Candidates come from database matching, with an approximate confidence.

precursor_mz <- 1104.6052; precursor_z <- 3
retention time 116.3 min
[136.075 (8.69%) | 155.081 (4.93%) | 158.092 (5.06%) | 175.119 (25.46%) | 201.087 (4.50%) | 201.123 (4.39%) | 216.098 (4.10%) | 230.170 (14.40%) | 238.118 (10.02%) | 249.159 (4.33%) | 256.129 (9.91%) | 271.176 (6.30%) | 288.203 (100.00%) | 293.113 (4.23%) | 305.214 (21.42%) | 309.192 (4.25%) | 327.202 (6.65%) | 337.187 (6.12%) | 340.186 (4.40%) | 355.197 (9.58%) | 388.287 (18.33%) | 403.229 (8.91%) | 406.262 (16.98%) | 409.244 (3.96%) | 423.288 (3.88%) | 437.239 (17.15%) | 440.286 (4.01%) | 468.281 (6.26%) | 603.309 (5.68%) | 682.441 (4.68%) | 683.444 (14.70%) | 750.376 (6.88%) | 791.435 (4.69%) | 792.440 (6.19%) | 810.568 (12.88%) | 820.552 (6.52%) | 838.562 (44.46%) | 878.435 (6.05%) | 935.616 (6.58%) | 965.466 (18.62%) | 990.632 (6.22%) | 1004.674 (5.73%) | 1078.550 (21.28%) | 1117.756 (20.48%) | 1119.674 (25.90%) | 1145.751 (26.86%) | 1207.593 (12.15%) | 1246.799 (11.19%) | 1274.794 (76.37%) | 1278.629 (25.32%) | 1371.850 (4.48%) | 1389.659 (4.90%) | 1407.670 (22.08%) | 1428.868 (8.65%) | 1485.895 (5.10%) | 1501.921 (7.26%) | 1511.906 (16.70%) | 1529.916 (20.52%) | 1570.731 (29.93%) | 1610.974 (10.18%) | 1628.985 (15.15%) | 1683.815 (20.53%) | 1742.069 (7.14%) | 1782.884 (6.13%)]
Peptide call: [TMTpro]-TK[TMTpro]PPLEPGTVLYEAELSQFAEDIR (99%)
Source protein: Protein Niban 1 (Niban1, Q3UW53) | Position in protein: 61-84 | Residues whose order the peaks leave open: P4-L5, A20-E21
Ions assigned:
[136.075 (8.69%) Imm-Y | 155.081 (4.93%) int. PG | 158.092 (5.06%) y1-NH3 | 175.119 (25.46%) y1 | 201.087 (4.50%) int. EA | 201.123 (4.39%) int. TV | 216.098 (4.10%) int. SQ | 230.170 (14.40%) unknown | 238.118 (10.02%) int. PGT-H2O | 249.159 (4.33%) unknown | 256.129 (9.91%) int. PGT | 271.176 (6.30%) y2-NH3 | 288.203 (100.00%) y2 | 293.113 (4.23%) int. YE | 305.214 (21.42%) whole tag | 309.192 (4.25%) unknown | 327.202 (6.65%) unknown | 337.187 (6.12%) unknown | 340.186 (4.40%) int. PLE | 355.197 (9.58%) int. PGTV | 388.287 (18.33%) unknown | 403.229 (8.91%) y3 | 406.262 (16.98%) b1 | 409.244 (3.96%) unknown | 423.288 (3.88%) unknown | 437.239 (17.15%) int. PPLE | 440.286 (4.01%) unknown | 468.281 (6.26%) int. PGTVL | 603.309 (5.68%) y5 | 682.441 (4.68%) unknown | 683.444 (14.70%) unknown | 750.376 (6.88%) y6 | 791.435 (4.69%) unknown | 792.440 (6.19%) unknown | 810.568 (12.88%) a2 | 820.552 (6.52%) b2-H2O | 838.562 (44.46%) b2 | 878.435 (6.05%) y7 | 935.616 (6.58%) b3 | 965.466 (18.62%) y8 | 990.632 (6.22%) unknown | 1004.674 (5.73%) unknown | 1078.550 (21.28%) y9 | 1117.756 (20.48%) a5 | 1119.674 (25.90%) unknown | 1145.751 (26.86%) b5 | 1207.593 (12.15%) y10 | 1246.799 (11.19%) a6 | 1274.794 (76.37%) b6 | 1278.629 (25.32%) y11 | 1371.850 (4.48%) b7 | 1389.659 (4.90%) y12-H2O | 1407.670 (22.08%) y12 | 1428.868 (8.65%) b8 | 1485.895 (5.10%) unknown | 1501.921 (7.26%) a9 | 1511.906 (16.70%) b9-H2O | 1529.916 (20.52%) b9 | 1570.731 (29.93%) y13 | 1610.974 (10.18%) b10-H2O | 1628.985 (15.15%) b10 | 1683.815 (20.53%) y14 | 1742.069 (7.14%) b11 | 1782.884 (6.13%) y15]

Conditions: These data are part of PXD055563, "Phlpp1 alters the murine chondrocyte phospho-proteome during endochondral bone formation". Species sampled: Mus musculus. The proteins underwent trypsin digestion. Tandem mass spectra were obtained on Orbitrap Fusion Lumos.